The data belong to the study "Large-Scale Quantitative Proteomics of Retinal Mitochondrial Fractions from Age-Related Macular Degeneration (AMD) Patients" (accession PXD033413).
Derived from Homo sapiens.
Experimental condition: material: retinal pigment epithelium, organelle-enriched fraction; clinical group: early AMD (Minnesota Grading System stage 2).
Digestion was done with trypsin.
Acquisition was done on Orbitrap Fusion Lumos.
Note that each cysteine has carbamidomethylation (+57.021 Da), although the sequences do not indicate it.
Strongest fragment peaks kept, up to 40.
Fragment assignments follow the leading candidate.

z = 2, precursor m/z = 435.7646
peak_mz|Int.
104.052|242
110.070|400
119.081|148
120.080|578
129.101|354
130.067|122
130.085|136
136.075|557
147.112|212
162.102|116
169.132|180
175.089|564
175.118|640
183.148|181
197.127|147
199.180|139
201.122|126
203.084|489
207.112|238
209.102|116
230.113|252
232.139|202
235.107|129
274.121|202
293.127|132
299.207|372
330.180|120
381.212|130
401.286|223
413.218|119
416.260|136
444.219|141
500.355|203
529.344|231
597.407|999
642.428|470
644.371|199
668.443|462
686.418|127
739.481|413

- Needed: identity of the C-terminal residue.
  R, that is, arginine.

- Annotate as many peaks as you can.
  [(175.118, "y1 +R"), (401.286, "y3 +LL"), (500.355, "y4 +V"), (597.407, "y5 +P"), (299.207, "y5^2"), (668.443, "y6 +A"), (739.481, "y7 +A"), (203.084, "b2 +MA"), (274.121, "b3 +A"), (175.089, "a2"), (169.132, "int(PV-28)"), (197.127, "int(PV)"), (104.052, "Imm-M")]

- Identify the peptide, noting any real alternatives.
  1. MAAPVLLR - very strong, 99%